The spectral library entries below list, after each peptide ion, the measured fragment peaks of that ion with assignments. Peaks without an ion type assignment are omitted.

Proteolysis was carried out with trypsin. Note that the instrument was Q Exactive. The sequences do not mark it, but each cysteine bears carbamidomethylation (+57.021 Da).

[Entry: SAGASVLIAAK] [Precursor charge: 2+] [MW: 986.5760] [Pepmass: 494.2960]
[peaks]
131.0818 (Intensität 999) (a2)
86.0972 (Intensität 801) (L/I immonium)
829.5148 (Intensität 429) (y9)
159.0768 (Intensität 429) (b2)
216.0982 (Intensität 381) (b3)
701.4569 (Intensität 340) (y7)
515.3564 (Intensität 266) (y5)
289.1872 (Intensität 245) (y3)
72.0816 (Intensität 243) (V immonium)
129.1024 (Intensität 219) (y1-H2O)
402.2715 (Intensität 198) (y4)
147.1129 (Intensität 174) (y1)
84.0816 (Intensität 127) (K-NH3 immonium)
614.4260 (Intensität 116) (y6)
300.1925 (Intensität 103) (int SVL)
218.1501 (Intensität 86) (y2)
101.0716 (Intensität 80) (int AG-CO)
129.0661 (Intensität 77) (int AG)
315.1660 (Intensität 63) (int GASV)
130.0865 (Intensität 61) (y1-NH3)
201.1235 (Intensität 61) (y2-NH3)
287.1349 (Intensität 61) (b4)
199.1808 (Intensität 60) (int LI-CO)
198.0876 (Intensität 55) (b3-H2O)
227.1754 (Intensität 47) (int LI)
371.2290 (Intensität 47) (int ASVL)
258.1453 (Intensität 42) (int ASV)
Est. probability: 99%

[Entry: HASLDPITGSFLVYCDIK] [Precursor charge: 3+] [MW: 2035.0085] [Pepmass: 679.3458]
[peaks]
524.2489 (Intensität 999) (b5)
120.0813 (Intensität 945) (F immonium)
136.0761 (Intensität 425) (Y immonium)
439.1287 (Intensität 393) (int YCD)
698.3148 (Intensität 369) (y5)
183.1497 (Intensität 290) (int PI-CO)
110.0715 (Intensität 275) (H immonium)
147.1127 (Intensität 267) (y1)
129.1024 (Intensität 235) (y1-H2O)
409.2164 (Intensität 226) (b4)
260.1965 (Intensität 224) (y2)
535.2537 (Intensität 220) (y4)
621.2977 (Intensität 215) (b6)
173.1283 (Intensität 204) (int SL-CO)
209.1039 (Intensität 195) (b2)
910.4659 (Intensität 176) (y7)
797.3840 (Intensität 170) (y6)
506.2357 (Intensität 148) (b5-H2O)
211.1443 (Intensität 114) (int PI)
734.3795 (Intensität 112) (b7)
276.0657 (Intensität 106) (int CD)
159.0765 (Intensität 96) (int AS)
201.1234 (Intensität 79) (int SL)
538.1967 (Intensität 74) (int VYCD)
311.1556 (Intensität 69) (b6²⁺)
215.1393 (Intensität 65) (int IT)
312.1934 (Intensität 53) (int PIT)
131.0820 (Intensität 48) (int AS-CO)
Est. probability: 99%